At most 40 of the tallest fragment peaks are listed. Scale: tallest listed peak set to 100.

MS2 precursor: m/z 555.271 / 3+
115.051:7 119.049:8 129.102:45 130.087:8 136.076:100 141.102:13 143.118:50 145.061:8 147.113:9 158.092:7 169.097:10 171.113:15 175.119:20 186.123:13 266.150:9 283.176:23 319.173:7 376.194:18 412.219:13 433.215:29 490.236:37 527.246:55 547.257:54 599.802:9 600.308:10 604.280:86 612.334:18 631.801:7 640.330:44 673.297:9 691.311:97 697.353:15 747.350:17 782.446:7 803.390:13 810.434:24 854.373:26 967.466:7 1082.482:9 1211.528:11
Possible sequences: {"AVPK(cam)EDIYSGGGGGGSR": "favoured, 65%"}
Observed mass: 1662.791 Da
Ions assigned:
115.051 7 GG internal
119.049 8 n/a
129.102 45 n/a
130.087 8 n/a
136.076 100 immonium Y
141.102 13 n/a
143.118 50 a2
145.061 8 SG internal
147.113 9 n/a
158.092 7 y1-NH3
169.097 10 n/a
171.113 15 b2
175.119 20 y1
186.123 13 n/a
266.150 9 n/a
283.176 23 PK(cam) internal
319.173 7 y3
376.194 18 y4
412.219 13 PK(cam)E internal
433.215 29 y5
490.236 37 y6
527.246 55 PK(cam)ED internal
547.257 54 y7
599.802 9 n/a
600.308 10 n/a
604.280 86 y8
612.334 18 n/a
631.801 7 n/a
640.330 44 PK(cam)EDI internal
673.297 9 y9-H2O
691.311 97 y9
697.353 15 b6
747.350 17 y15 2+
782.446 7 n/a
803.390 13 PK(cam)EDIY internal
810.434 24 b7
854.373 26 y10
967.466 7 y11
1082.482 9 y12
1211.528 11 y13

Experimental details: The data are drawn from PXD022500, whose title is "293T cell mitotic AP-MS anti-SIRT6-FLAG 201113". Taxon: Homo sapiens. Sample details: strain: HEK293T; material: cells; treatment: paclitaxel (mitotic arrest); time: mitosis; medium: DMEM with 10% fetal bovine serum; extract: anti-FLAG immunoprecipitation, in-gel digest. Cleavage enzyme: trypsin. Acquisition details: instrument Q Exactive HF, fragmentation HCD.